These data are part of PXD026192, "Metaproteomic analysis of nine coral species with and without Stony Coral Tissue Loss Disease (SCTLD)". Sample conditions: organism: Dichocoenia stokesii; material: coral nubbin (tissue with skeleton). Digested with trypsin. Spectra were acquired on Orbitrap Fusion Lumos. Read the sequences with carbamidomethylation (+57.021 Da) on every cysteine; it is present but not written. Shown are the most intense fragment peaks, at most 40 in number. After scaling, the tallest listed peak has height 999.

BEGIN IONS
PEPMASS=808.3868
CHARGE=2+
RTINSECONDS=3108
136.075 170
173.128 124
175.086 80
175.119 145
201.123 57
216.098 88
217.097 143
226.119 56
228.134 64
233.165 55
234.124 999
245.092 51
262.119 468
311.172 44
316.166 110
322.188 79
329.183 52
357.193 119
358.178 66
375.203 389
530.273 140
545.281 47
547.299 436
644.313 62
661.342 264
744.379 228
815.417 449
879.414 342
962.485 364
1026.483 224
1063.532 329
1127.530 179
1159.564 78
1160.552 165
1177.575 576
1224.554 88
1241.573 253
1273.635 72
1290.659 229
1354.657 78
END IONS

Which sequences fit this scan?
NFLNTFAM[Oxidation]NPQFR 99%

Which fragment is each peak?
y1	175.12
internal-NT	216.10
internal-PQ	226.12
internal-LN	228.13
a2	234.12
b2-NH3	245.09
b2	262.12
internal-LNT-H2O	311.17
y2	322.19
internal-LNT	329.18
b3-H2O	357.19
b3-NH3	358.18
b3	375.20
y4-NH3	530.27
y4	547.30
y5-NH3	644.31
y5	661.34
y6-CH4SO	744.38
y7-CH4SO	815.42
y7	879.41
y8-CH4SO	962.49
y8	1026.48
y9-CH4SO	1063.53
y9	1127.53
y10-CH4SO	1177.58
y10-NH3	1224.55
y10	1241.57
y11-CH4SO	1290.66
y11	1354.66

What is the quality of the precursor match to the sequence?
That is an error of -1.4 ppm, since the calculated m/z is 808.3879.

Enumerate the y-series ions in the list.
y1, y2, y4, y5, y7, y8, y9, y10 and y11.

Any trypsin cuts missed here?
No missed sites.

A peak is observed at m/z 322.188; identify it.
Assignment for m/z 322.188: y2, i.e. the last 2 residues (FR), charge 1+.